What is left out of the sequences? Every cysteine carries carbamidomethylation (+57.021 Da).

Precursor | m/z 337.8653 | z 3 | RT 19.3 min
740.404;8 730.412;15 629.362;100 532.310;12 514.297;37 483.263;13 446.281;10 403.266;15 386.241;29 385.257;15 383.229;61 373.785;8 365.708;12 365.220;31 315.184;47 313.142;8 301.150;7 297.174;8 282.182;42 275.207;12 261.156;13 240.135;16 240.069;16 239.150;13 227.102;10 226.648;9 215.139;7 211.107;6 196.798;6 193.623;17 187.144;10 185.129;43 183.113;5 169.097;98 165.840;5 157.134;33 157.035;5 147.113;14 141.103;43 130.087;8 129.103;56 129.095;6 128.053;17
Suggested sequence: PALTPEQKK
ID confidence: very high
Chemical formula: C45H78N12O14
Share of listed intensity explained: 81%
Cleavages seen: 7 of 8
Protein match: Fructose-bisphosphate aldolase A (ALDOA, P04075)
Position in protein: 6-14
Organism: Homo sapiens
Fragment matches: y1 +K at 147.113; y2 +K at 275.207; y3 +Q at 403.266; y4 +E at 532.310; y5 +P at 629.362; y5(2+) at 315.184; y6 +T at 730.412; y6(2+) at 365.708; b2 +PA at 169.097; b3 +L at 282.182; b4 +T at 383.229; y1-H2O at 129.103; y1-NH3 at 130.087; y3-H2O at 385.257; y3-NH3 at 386.241; y3-NH3(2+) at 193.623; y4-H2O at 514.297; b4-H2O at 365.220; a2 at 141.103; int AL-CO at 157.134; int AL at 185.129; int LT-CO at 187.144; int LT at 215.139; int PE at 227.102

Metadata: Material from Homo sapiens was analysed. These are HCD spectra.